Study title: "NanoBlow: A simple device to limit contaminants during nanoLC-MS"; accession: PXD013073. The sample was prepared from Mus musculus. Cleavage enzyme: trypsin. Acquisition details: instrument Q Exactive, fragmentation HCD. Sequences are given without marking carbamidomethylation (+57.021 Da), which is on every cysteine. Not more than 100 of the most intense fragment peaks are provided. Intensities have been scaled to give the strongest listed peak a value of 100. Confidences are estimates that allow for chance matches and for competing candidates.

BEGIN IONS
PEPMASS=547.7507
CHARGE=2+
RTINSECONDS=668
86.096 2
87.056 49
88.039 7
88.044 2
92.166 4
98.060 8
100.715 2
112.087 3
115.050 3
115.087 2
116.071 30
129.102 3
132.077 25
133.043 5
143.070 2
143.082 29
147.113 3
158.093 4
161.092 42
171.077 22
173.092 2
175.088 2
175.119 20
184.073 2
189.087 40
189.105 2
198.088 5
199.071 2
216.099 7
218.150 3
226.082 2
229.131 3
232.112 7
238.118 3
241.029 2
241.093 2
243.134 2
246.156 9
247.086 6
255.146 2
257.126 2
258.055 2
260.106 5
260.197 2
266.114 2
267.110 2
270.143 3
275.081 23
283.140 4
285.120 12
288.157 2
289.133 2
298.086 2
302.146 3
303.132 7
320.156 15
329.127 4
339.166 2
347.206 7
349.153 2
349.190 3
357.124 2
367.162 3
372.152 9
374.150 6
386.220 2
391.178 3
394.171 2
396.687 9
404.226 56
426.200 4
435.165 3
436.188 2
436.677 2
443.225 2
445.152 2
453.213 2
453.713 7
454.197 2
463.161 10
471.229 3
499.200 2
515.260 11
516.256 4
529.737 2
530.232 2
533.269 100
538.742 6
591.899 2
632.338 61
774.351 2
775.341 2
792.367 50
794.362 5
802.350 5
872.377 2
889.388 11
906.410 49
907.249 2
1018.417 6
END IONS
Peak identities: y_1+ 175.119 | y_2+ 246.156 | y_3+ 347.206 | y_4+ 404.226 | y_5+ 533.269 | y_6+ 632.338 | y_7+ 792.367 | y_7++ 396.687 | y_8+ 906.410 | y_8++ 453.713 | b_2+ 189.087 | b_3+ 303.132 | b_4+ 463.161 | y_1-NH3+ 158.093 | y_2-NH3+ 229.131 | y_5-H2O+ 515.260 | y_7-H2O+ 774.351 | y_7-NH3+ 775.341 | y_8-NH3+ 889.388 | b_2-H2O+ 171.077 | b_3-H2O+ 285.120 | b_4-H2O+ 445.152 | a_2+ 161.092 | a_4+ 435.165 | prec-H2O++ 538.742 | internal TA 173.092 | internal TN-H2O 198.088 | internal TN 216.099 | internal CV-CO 232.112 | internal NC-CO 247.086 | internal CV 260.106 | internal NC 275.081 | internal NCV 374.150 | immonium N 87.056 | immonium R-NH3 112.087 | immonium C(cam) 133.043
Candidates, best first:
1. STNCVEGTAR [99%]
PTMs: only the fixed ones | Cleavages seen: 8 of 9 | Cleavage: one end was not made by the enzyme